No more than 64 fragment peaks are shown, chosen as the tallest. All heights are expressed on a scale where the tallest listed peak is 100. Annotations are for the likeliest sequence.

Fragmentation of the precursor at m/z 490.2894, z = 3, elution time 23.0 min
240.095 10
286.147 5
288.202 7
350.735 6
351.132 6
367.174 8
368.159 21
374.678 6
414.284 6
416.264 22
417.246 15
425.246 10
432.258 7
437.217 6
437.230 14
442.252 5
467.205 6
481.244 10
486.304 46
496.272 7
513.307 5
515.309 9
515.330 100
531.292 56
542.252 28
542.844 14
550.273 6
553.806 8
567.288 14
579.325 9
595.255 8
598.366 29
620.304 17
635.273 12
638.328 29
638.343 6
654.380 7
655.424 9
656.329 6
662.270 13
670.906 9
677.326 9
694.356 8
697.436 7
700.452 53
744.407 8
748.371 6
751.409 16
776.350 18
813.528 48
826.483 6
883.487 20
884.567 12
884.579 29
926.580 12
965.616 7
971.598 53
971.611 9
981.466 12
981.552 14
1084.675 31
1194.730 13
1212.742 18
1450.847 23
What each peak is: b2-NH3 (240.095), y2-NH3 (286.147), b3-H2O (367.174), b3-NH3 (368.159), y3 (416.264), b4-NH3 (481.244), y8 2+ (486.304), y4 (515.330), y9 2+ (542.844), b5-H2O (567.288), y10-NH3 2+ (598.366), b6-H2O (638.328), b6 (656.329), y11 2+ (670.906), y5 (700.452), b7-H2O (751.409), y6 (813.528), y7 (884.567), y8 (971.598), y9 (1084.675), y10-H2O (1194.730), y10 (1212.742)
Best hit: QQQLSALK[+57.0215]VLQR [90%]
PTMs: carbamidomethylation on K8 | Monoisotopic mass: 1467.8522 Da | Precursor mass error: -3.9 ppm | Protein: Myosin-10 (Myh10, Q61879) | Location: 810-821 | Protein's organism: Mus musculus

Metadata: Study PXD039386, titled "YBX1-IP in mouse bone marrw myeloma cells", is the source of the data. Sample source (organism): Mus musculus. The sample: material: bone marrow myeloma cells; treatment: immunoprecipitation with anti-YBX1 antibody; extract: YBX1 immunoprecipitate, in-gel trypsin digest. The digestion used trypsin. Mass spectrometer: Q Exactive HF. Fragmentation method: CID.